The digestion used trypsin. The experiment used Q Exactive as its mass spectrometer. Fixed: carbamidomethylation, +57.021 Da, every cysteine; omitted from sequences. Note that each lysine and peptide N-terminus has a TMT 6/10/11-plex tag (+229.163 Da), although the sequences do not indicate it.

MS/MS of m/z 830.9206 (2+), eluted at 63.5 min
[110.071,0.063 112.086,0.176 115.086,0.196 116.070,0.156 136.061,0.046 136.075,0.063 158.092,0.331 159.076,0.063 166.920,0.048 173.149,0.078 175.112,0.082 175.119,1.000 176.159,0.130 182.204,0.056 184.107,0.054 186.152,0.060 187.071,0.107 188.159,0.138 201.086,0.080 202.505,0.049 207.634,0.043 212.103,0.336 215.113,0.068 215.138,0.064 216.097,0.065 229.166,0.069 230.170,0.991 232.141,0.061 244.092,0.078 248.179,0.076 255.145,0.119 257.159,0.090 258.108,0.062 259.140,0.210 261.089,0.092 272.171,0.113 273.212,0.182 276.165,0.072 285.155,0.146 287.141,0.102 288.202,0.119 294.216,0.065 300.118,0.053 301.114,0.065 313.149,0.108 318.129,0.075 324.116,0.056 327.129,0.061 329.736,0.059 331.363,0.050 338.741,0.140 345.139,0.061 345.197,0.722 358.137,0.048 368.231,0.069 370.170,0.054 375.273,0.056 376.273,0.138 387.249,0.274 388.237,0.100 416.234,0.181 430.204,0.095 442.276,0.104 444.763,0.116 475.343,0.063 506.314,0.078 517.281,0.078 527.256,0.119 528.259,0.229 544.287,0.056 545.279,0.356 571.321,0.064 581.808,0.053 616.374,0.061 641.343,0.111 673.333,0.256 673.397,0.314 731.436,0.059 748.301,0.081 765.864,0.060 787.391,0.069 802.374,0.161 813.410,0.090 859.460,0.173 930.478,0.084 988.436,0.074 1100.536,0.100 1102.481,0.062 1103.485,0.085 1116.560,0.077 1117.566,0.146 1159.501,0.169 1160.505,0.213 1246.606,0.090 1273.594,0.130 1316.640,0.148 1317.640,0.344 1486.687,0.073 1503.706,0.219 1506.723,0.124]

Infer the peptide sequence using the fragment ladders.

The neutral mass of the precursor (m/z 830.9206, 2+) is 1659.827 Da.

Beginning at water plus a proton (19.018), read the y ions from the C-terminus:
y1 175.119: +156.101 = R
y2 276.165: +101.046 = T
y ion 616.374: +340.209 = unidentified residues
y ion 673.397: +57.023 = G
y ion 859.460: +186.063 = a gap that could be W, or A + D, or E + G
y ion 1116.560: +257.100 = a gap that could be A + W, or C(+57.02) + P, or E + Q
y ion 1316.640: +200.080 = a gap that could be A + E
Delta mass, final y ion to intact peptide (MH+): 344.19 = D with the terminal +229.16

With a proton (1.007) as the starting point, the b ladder from the N-terminus reads:
b1 345.197: +344.190 = D with the terminal +229.16
b2 416.234: +71.037 = A
b3 545.279: +129.045 = E
b4 673.333: +128.054 = Q
b5 802.374: +129.041 = E
b ion 988.436: +186.062 = a gap that could be W, or A + D, or E + G
b ion 1102.481: +114.045 = a mass that would fit N, or G + G
b ion 1159.501: +57.020 = G

Joining the ladders at b 1102.481 and y 616.374: 57.01 = G
Joining the ladders at b 1159.501 and y 276.165: 226.18 = a mass that would fit L/I + L/I

These singly charged ions give only part of the sequence: DAEQE[186.062]GGG[226.18]TR.

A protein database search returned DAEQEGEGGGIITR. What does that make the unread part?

- GE: calculated 186.064, observed 186.062
- II: calculated 226.168, observed 226.18
Total: 1659.827 Da calculated, 1659.827 Da from the precursor.

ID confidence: very strong
Labelled peaks: 175.12 y(1) +R; 276.17 y(2) +T; 616.37 y(6); 673.40 y(7) +G; 859.46 y(9) +GE; 1116.56 y(11) +QE; 1316.64 y(13) +AE; 345.20 b(1) +D; 416.23 b(2) +A; 545.28 b(3) +E; 673.33 b(4) +Q; 802.37 b(5) +E; 988.44 b(7) +GE; 1102.48 b(9) +GG; 1159.50 b(10) +G; 158.09 y(1)-NH3; 259.14 y(2)-NH3; 388.24 a(2); 517.28 a(3); 244.09 int. GEG; 285.16 int. GGGI; 301.11 int. GEGG; 112.09 R-NH3 immonium; 230.17 cleaved tag; 1103.49 b(9) iso1; 1160.51 b(10) iso1